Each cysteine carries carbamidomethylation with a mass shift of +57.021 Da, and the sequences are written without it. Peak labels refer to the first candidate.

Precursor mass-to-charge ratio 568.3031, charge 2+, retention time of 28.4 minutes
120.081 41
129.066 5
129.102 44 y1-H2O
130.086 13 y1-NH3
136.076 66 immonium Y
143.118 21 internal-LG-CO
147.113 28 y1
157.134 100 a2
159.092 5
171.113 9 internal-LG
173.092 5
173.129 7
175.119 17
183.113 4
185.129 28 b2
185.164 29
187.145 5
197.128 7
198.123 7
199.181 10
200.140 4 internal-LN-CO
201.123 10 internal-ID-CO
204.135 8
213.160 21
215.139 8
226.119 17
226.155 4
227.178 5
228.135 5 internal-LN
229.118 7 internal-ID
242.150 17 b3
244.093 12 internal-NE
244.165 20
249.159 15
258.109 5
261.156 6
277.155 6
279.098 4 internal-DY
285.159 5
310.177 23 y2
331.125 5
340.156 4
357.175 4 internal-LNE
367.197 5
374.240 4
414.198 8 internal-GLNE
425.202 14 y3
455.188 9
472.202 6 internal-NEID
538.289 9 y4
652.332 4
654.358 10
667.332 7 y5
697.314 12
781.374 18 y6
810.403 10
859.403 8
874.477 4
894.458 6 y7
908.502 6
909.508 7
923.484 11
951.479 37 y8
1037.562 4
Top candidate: ALGLNEIDYK
Reliability: very high, 99%
Close rivals: none in contention
PTMs: none; Formula: C51H82N12O17; Monoisotopic mass: 1134.5921 Da; Cleavages seen: 8 of 9; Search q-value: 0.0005; Protein: Unconventional myosin-VI (MYO6, Q9I8D1); Residues: 741-750; Order not shown by the fragments: A1-L2

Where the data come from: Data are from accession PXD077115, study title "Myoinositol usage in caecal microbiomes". Biological source: Gallus gallus. Conditions of this sample: material: enrichment culture cell pellet from caecal digesta; treatment: 13C-labelled myo-inositol, 1 mM; dose: 1 mM; time: 8 hour incubation; medium: anaerobic minimal medium, 39 °C. Digestion protease: trypsin. Instrument = Q Exactive HF; fragmentation = HCD.